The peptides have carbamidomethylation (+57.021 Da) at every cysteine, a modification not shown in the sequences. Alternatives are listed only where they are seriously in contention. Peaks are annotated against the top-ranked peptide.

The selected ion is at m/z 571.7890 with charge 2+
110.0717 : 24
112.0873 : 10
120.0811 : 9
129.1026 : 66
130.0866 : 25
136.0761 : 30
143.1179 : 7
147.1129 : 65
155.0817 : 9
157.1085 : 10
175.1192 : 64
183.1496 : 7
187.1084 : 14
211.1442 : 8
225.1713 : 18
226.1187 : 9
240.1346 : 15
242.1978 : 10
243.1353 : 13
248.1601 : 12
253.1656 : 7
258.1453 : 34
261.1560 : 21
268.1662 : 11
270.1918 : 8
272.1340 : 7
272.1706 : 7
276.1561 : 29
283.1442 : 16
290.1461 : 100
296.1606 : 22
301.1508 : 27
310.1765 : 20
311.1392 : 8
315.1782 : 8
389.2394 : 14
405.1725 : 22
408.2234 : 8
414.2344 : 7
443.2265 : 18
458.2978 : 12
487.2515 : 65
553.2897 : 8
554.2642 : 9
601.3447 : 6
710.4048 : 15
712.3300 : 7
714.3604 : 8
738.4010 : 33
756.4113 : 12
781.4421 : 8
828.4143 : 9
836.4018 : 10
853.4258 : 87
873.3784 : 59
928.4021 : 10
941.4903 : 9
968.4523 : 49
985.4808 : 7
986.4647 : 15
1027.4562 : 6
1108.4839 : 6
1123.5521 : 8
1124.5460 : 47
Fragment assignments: immonium H at 110.0717; immonium R-17 at 112.0873; immonium F at 120.0811; y(1)-18 at 157.1085; y(1) at 175.1192; a(2) at 242.1978; b(2)-17 at 253.1656; b(2) at 270.1918; y(2)-18 at 272.1340; y(2) at 290.1461; y(3) at 405.1725; b(5) at 601.3447; a(6) at 710.4048; b(6) at 738.4010; b(7)-17 at 836.4018; b(7) at 853.4258; y(7) at 873.3784; b(8) at 968.4523; y(8) at 986.4647
Best match: RIPFSHN(deam)DR, secure, 99%
Mods: deamidation on N7; Theoretical neutral mass: 1141.5629 Da; Precursor mass error: +0.5 ppm; Bonds covered: 6 of 8; From protein: arginine kinase (g.35283, A0A1B6EIN3); Precursor neutral mass: 1141.563 Da; Order not shown by the fragments: P3-S5

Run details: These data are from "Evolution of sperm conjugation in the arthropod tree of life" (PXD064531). Sample details: organism: Cuerna striata; material: spermatostyles (pooled from several males); extract: SDS-PAGE gel slice, in-gel tryptic digest; fraction: gel slice 3. The proteins had been digested by trypsin. Spectra were acquired on Orbitrap Fusion Lumos.